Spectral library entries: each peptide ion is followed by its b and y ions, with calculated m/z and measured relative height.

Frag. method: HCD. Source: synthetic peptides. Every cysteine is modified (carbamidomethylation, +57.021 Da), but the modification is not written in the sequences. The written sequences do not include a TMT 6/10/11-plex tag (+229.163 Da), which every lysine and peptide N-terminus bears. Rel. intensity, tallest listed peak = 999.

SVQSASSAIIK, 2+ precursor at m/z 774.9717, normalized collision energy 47
317.202	999 <b1>
376.276	799 <y1>
416.271	430 <b2>
489.360	330 <y2>
544.329	440 <b3>
602.444	120 <y3>
631.361	330 <b4>
702.398	220 <b5>
789.430	200 <b6>
876.462	190 <b7>
947.500	100 <b8>

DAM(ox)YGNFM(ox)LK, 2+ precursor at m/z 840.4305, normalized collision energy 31
345.197	969 <b1>
376.276	999 <y1>
416.234	529 <b2>
489.360	460 <y2>
563.270	370 <b3>
636.395	170 <y3>
726.333	210 <b4>
783.354	60 <b5>
954.528	370 <y6>
1044.466	220 <b7>
1117.591	300 <y7>
1191.501	120 <b8>
1264.627	60 <y8>
1304.585	140 <b9>
1335.664	120 <y9>

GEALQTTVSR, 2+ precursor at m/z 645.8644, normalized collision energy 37
175.119	639 <y1>
262.151	100 <y2>
287.192	170 <b1>
361.219	90 <y3>
416.234	460 <b2>
462.267	110 <y4>
487.271	749 <b3>
563.315	150 <y5>
600.355	999 <b4>
691.373	280 <y6>
728.414	859 <b5>
804.457	290 <y7>
829.462	380 <b6>
875.495	599 <y8>
930.509	629 <b7>
1004.537	240 <y9>
1029.578	170 <b8>
1116.610	529 <b9>

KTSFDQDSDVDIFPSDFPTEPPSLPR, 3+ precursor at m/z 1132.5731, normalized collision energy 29
272.172	30 <y2>
333.700	10 <y6^2>
497.272	10 <y9^2>
519.305	150 <b5^2>
569.341	30 <y5>
583.335	20 <b6^2>
587.428	20 <b1>
640.848	170 <b7^2>
666.393	370 <y6>
684.364	20 <b8^2>
688.476	10 <b2>
720.362	40 <y13^2>
741.877	330 <b9^2>
791.412	110 <b10^2>
793.896	40 <y14^2>
795.436	30 <y7>
848.925	999 <b11^2>
896.484	50 <y8>
905.467	360 <b12^2>
922.576	10 <b4>
979.001	190 <b13^2>
993.536	250 <y9>
1037.603	60 <b5>
1128.557	40 <b16^2>
1140.605	160 <y10>
1165.662	10 <b6>
1202.091	20 <b17^2>
1255.632	40 <y11>
1280.689	30 <b7>
1342.664	50 <y12>
1365.663	10 <b20^2>
1439.717	480 <y13>
1482.748	40 <b9>
1581.816	20 <b10>
1586.785	150 <y14>
1696.843	80 <b11>
1699.869	30 <y15>
1809.927	50 <b12>
1814.896	30 <y16>
1913.964	10 <y17>
1956.995	50 <b13>

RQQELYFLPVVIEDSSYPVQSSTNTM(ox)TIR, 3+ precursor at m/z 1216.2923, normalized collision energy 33
175.119	110 <y1>
288.203	40 <y2>
386.219	40 <b4^2>
386.271	30 <b1>
389.251	70 <y3>
442.761	60 <b5^2>
524.293	200 <b6^2>
536.286	30 <y4>
597.827	529 <b7^2>
637.334	70 <y5>
642.388	20 <b3>
654.369	999 <b8^2>
675.838	250 <y12^2>
702.896	300 <b9^2>
751.377	60 <y6>
752.430	809 <b10^2>
757.369	100 <y13^2>
771.431	80 <b4>
801.964	819 <b11^2>
852.424	80 <y7>
858.506	310 <b12^2>
884.515	70 <b5>
923.027	250 <b13^2>
939.456	130 <y8>
980.541	500 <b14^2>
1024.057	150 <b15^2>
1026.488	260 <y9>
1047.578	90 <b6>
1067.573	180 <b16^2>
1149.104	150 <b17^2>
1154.547	180 <y10>
1194.647	170 <b7>
1247.165	30 <b19^2>
1253.615	40 <y11>
1307.731	460 <b8>
1311.194	30 <b20^2>
1350.668	579 <y12>
1503.852	40 <b10>
1513.732	40 <y13>
1602.921	60 <b11>

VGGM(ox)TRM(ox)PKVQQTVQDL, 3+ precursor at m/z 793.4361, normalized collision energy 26
766.421	999 <y11^2>

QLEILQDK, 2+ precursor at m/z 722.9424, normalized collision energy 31
358.229	509 <b1>
376.276	999 <y1>
471.313	250 <b2>
491.303	190 <y2>
600.355	519 <b3>
619.361	300 <y3>
713.440	410 <b4>
732.445	410 <y4>
826.524	290 <b5>
845.529	300 <y5>
954.582	150 <b6>
974.572	260 <y6>
1069.609	699 <b7>
1087.656	470 <y7>

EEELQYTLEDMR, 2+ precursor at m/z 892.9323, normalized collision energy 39
175.119	240 <y1>
306.159	999 <y2>
359.213	130 <b1>
421.186	80 <y3>
488.255	120 <b2>
617.298	300 <b3>
730.382	150 <b4>
764.361	30 <y6>
858.441	280 <b5>
927.424	40 <y7>
1021.504	90 <b6>
1055.483	30 <y8>
1122.552	40 <b7>
1168.567	40 <y9>
1297.609	40 <y10>
1426.652	30 <y11>
1479.705	70 <b10>

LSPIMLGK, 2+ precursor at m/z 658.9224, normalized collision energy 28
343.254	899 <b1>
376.276	120 <y1>
430.286	999 <b2>
433.297	350 <y2>
444.283	40 <y6^2>
487.799	50 <y7^2>
527.339	10 <b3>
546.381	200 <y3>
640.423	90 <b4>
677.422	110 <y4>
771.464	70 <b5>
790.506	20 <y5>
884.548	60 <b6>
887.559	320 <y6>
941.569	20 <b7>
974.591	250 <y7>

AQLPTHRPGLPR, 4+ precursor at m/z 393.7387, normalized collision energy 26
175.119	10 <y1>
272.172	10 <y2>
278.168	10 <y7^3>
301.207	70 <b1>
344.202	160 <y9^3>
348.219	20 <y6^2>
416.749	150 <y7^2>
429.266	619 <b2>
467.272	250 <y8^2>
515.799	999 <y9^2>
517.309	20 <b7^2>
539.330	50 <y5>
542.350	130 <b3>
572.341	20 <y10^2>